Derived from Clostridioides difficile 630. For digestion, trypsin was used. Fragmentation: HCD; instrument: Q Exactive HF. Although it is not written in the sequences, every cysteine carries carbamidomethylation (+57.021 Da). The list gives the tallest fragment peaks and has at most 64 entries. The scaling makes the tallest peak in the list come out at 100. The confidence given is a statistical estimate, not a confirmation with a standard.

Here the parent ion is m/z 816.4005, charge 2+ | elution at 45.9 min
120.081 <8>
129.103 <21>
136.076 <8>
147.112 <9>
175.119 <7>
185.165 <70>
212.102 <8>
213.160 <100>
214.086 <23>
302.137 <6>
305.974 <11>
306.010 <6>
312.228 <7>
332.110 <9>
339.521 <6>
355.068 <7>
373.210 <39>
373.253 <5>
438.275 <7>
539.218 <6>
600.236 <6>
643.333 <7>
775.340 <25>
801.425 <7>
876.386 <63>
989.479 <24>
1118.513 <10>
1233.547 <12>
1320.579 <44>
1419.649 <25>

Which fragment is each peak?
129.10 y1-H2O
147.11 y1
185.17 a2
213.16 b2
302.14 int(VSD)
312.23 b3
332.11 int(SDE)
373.21 y3
643.33 b6
775.34 y6
876.39 y7
989.48 y8
1118.51 y9
1233.55 y10
1320.58 y11
1419.65 y12

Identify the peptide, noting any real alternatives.
VLVSDEITCNQPEK, 99%

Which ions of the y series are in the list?
y1, y3, y6, y7, y8, y9, y10, y11 and y12.